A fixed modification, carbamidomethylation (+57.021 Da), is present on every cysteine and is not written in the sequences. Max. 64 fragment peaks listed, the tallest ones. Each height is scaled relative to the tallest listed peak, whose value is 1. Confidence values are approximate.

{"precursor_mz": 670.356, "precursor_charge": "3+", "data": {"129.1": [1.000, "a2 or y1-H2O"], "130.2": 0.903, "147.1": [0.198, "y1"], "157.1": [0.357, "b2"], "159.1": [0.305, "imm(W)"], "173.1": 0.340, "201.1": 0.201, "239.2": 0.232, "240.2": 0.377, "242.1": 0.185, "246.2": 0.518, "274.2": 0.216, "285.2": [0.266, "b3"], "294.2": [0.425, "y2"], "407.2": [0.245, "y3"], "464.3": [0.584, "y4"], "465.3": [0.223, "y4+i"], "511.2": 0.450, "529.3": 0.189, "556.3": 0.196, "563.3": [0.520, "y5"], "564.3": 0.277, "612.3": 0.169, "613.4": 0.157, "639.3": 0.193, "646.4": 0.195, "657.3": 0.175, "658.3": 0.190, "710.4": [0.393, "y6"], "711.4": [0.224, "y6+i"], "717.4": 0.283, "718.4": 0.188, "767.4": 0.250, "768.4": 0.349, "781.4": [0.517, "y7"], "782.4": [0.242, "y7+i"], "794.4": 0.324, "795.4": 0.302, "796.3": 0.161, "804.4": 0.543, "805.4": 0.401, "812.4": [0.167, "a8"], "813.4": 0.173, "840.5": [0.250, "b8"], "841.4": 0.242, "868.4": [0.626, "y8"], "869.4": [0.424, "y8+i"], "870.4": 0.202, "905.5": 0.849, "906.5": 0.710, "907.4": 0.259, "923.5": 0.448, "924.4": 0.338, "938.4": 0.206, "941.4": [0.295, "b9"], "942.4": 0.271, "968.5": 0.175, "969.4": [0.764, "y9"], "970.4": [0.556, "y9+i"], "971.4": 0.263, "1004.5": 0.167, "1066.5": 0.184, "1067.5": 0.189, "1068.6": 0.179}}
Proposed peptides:
1) GVQKPGSWTVTSAM[Oxidation]VGLFK, probability 99%
Mods: oxidation on M14 | Chemical formula: C91H145N23O26S | Monoisotopic mass: 2008.0452 Da | Backbone bonds with an ion: 13 of 18 | Precursor neutral mass: 2008.046 Da

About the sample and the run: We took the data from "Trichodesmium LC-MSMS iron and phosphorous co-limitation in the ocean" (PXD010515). The sample was obtained from Trichodesmium erythraeum IMS101. Sample conditions: strain: IMS101. Peptides were generated by digestion with trypsin. Instrument: Orbitrap Fusion. Low-resolution MS/MS; allow 0.5 m/z on fragment masses.